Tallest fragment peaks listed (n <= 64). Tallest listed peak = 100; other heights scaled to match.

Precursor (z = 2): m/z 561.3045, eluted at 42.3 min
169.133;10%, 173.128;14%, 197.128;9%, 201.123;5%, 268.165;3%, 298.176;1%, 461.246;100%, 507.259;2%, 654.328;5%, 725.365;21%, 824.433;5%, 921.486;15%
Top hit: SLPVAFSC[+57.0215]LK, probability 0.99
Calculated monoisotopic mass: 1120.5951 Da | Mass error: -0.6 ppm | Share of listed intensity explained: 100% | Bonds covered: 5 of 9 | Neutral mass: 1120.594 Da | Stretches of unproven order: S1-L2, S7-K10
What each peak is:
169.133;10% = internal-PV-CO, 173.128;14% = a2, 197.128;9% = internal-PV, 201.123;5% = b2, 268.165;3% = internal-PVA, 298.176;1% = b3, 461.246;100% = y8^2, 507.259;2% = y4, 654.328;5% = y5, 725.365;21% = y6, 824.433;5% = y7, 921.486;15% = y8

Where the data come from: Sample conditions: run type: standard. The data were collected using HCD fragmentation. Source: synthetic peptides.